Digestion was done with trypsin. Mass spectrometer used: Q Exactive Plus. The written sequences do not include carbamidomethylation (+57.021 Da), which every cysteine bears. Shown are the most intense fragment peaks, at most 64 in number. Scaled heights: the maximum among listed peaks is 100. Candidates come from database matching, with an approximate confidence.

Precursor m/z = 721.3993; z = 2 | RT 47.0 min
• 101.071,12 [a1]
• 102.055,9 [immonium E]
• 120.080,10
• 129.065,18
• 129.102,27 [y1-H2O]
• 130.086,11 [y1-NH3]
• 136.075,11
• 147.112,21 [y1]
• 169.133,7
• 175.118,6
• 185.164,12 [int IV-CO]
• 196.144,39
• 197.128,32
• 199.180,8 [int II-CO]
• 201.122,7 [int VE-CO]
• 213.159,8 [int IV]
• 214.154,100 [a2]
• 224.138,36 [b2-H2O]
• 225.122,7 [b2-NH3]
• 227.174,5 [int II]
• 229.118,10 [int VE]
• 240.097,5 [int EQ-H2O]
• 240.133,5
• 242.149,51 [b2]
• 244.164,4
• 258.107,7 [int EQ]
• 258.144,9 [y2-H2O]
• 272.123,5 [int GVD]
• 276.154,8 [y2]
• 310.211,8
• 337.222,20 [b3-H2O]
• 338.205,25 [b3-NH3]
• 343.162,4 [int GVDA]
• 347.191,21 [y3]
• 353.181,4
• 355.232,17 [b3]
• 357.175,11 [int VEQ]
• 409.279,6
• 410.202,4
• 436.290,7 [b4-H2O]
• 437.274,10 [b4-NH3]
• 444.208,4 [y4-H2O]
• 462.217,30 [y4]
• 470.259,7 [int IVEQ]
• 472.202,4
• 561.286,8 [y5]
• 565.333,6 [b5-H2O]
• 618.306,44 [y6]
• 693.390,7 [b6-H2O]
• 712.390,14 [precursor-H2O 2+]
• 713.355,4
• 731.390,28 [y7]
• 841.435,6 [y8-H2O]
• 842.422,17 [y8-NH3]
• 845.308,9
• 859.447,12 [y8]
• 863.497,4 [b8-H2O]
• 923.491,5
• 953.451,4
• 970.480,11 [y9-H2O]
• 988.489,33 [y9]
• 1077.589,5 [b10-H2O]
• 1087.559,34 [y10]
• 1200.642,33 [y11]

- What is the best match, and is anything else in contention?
  QIIVEQLGVDAEK [very high, 99%]